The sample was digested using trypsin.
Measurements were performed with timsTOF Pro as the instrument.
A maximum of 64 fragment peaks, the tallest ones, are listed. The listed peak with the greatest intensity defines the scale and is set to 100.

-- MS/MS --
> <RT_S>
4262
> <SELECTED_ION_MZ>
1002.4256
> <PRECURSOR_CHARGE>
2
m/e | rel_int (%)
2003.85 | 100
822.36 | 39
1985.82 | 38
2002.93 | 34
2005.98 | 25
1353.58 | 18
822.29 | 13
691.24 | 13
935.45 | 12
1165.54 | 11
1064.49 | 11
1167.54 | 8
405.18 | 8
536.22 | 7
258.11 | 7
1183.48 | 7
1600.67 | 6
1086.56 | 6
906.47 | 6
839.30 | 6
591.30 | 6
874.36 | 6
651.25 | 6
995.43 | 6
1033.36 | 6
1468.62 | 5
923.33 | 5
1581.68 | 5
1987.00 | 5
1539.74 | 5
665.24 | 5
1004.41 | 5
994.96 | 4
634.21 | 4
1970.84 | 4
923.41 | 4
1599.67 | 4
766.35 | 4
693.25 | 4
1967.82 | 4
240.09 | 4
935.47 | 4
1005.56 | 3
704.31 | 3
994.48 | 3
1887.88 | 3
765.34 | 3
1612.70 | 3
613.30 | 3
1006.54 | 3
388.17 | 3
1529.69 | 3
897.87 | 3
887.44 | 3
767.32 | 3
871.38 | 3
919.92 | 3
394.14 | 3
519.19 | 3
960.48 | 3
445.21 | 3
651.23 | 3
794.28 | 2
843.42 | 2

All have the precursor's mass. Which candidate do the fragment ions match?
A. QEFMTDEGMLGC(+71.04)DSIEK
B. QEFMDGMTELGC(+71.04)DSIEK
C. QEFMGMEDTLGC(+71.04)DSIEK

B. Looking at matched b and y ions, we get 8 for A, 13 for B and 8 for C.

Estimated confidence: confident
Assignments: y5 at 591.30, y6 at 765.34, y7 at 822.36, y8 at 935.45, y9 at 1064.49, y10 at 1165.54, y12 at 1353.58, y13 at 1468.62, y14 at 1599.67, b3 at 405.18, b4 at 536.22, b5 at 651.25, b7 at 839.30, y14-H2O at 1581.68, b2-H2O at 240.09, b4-NH3 at 519.19, b5-NH3 at 634.21, b6-NH3 at 691.24, b7-NH3 at 822.29, b8-NH3 at 923.33, int(FMD) at 394.14, y14 isotope at 1600.67